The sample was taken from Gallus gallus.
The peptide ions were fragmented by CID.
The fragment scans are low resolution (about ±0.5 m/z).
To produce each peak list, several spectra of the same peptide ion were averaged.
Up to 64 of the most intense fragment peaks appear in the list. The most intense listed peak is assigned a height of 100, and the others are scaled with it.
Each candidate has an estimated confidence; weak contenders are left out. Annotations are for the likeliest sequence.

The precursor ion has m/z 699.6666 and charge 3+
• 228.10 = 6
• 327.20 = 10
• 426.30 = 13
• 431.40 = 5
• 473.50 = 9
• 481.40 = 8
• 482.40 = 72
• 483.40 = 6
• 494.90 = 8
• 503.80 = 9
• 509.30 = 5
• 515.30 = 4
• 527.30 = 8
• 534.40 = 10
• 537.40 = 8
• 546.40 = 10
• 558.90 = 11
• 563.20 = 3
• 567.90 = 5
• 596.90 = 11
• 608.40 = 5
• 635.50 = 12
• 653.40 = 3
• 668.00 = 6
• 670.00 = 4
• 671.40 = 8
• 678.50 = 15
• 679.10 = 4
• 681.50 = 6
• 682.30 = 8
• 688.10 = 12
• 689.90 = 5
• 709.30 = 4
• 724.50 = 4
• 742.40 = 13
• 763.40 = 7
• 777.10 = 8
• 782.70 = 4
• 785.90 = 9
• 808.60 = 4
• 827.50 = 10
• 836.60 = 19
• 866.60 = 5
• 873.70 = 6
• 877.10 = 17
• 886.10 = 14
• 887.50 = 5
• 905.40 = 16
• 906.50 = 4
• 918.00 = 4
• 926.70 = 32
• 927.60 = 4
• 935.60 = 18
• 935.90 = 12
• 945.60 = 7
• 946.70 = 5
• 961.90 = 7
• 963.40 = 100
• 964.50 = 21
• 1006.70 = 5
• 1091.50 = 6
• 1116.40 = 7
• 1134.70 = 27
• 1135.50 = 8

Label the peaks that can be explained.
- y3 +QQR, 431.40
- y4 +C, 534.40
- y5 +T, 635.50
- y6 +Q, 763.40
- y8 +PC, 963.40
- y8(2+), 482.40
- y9 +Q, 1091.50
- y9(2+), 546.40
- y10(2+) +T, 596.90
- y11(2+) +Y, 678.50
- y14(2+) +GSA, 785.90
- y15(2+) +T, 836.60
- y16(2+) +V, 886.10
- y17(2+) +V, 935.60
- b2 +VQ, 228.10
- b3 +V, 327.20
- b4 +V, 426.30
- b5 +T, 527.30
- b7 +GS, 671.40
- b8 +A, 742.40
- b9 +Y, 905.40
- b10 +T, 1006.70
- b10(2+), 503.80
- b11 +Q, 1134.70
- b11(2+), 567.90
- b13(2+) +PC, 668.00
- y15-18(2+), 827.50
- y16-18(2+), 877.10
- y17-18(2+), 926.70
- b5-18, 509.30
- b7-18, 653.40
- b8-18, 724.50
- b9-18, 887.50
- b11-18(2+), 558.90
- b9 isotope, 906.50
- y8 isotope, 964.50
- b11 isotope, 1135.50

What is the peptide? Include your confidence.
VQVVTGSAYTQPCQTCQQR (0.99)

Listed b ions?
b2, b3, b4, b5, b7, b8, b9, b10, b11 and b13.

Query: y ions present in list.
y3, y4, y5, y6, y8, y9, y10, y11, y14, y15, y16 and y17.